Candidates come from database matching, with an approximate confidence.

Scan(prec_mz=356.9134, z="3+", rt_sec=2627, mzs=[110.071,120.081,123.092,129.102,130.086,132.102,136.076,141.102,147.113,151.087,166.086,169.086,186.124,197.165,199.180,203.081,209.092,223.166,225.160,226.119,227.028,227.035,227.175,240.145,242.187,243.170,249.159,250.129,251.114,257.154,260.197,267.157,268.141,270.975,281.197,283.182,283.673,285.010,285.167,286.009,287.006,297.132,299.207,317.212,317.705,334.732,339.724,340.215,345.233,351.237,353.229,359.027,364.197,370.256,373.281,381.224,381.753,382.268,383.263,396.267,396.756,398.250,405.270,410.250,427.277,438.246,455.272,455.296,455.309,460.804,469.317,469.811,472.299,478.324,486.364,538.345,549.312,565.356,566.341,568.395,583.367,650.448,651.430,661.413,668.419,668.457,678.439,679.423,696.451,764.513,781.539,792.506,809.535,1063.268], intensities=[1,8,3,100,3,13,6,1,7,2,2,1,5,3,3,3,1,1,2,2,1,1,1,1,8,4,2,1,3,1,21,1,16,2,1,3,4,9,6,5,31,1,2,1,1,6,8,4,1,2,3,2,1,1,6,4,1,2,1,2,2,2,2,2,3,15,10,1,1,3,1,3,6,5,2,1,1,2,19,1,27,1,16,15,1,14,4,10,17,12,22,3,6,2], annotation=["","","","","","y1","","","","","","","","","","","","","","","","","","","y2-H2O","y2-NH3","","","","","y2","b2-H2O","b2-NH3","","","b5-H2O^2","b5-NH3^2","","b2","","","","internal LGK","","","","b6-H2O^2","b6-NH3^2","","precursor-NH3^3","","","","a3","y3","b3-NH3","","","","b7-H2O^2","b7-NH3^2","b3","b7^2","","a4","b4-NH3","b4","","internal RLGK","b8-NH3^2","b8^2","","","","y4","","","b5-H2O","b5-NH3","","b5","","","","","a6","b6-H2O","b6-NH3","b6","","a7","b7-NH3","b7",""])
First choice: QRLGKILKI, probability 65% or QRLGKILKL, probability 35%
The sequence fits with Ile and with Leu.
Precursor neutral mass: 1067.718 Da

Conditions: The sample was obtained from Homo sapiens. Experimental condition: material: lung tumor tissue; clinical group: non-small cell lung carcinoma; extract: MHC class I immunoprecipitation (W6/32), eluted peptides. Proteolytic digestion was not part of the sample preparation. Which instrument? orbitrap.